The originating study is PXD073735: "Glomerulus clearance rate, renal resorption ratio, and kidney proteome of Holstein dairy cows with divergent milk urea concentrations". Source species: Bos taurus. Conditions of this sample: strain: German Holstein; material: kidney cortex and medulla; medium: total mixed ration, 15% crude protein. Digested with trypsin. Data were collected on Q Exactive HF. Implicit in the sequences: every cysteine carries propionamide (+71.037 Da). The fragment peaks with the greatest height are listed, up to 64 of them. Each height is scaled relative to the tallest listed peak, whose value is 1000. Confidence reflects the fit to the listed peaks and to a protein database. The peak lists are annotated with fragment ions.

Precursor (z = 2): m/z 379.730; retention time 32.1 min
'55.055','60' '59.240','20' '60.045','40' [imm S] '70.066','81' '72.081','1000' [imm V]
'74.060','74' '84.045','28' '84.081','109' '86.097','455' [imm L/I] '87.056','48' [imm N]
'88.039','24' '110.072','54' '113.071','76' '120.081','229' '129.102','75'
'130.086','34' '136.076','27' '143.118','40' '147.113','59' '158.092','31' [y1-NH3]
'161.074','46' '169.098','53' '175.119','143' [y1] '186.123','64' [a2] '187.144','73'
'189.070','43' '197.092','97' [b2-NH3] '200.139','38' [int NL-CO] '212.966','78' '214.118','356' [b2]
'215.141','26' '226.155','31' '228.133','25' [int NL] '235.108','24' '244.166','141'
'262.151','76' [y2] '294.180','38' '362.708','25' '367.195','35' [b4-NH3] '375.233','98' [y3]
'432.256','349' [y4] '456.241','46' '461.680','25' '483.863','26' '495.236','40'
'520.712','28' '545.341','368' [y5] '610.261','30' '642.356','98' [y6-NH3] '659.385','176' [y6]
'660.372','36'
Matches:
  VNLGLSR, 99%
Chemical formula: C32H59N11O10
Monoisotopic mass: 757.4446 Da
Cleavages seen: 6 of 6
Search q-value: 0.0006
Protein: Transmembrane protein 141 (TMEM141, Q3SZU9)
Organism: Bos taurus
Order not shown by the fragments: none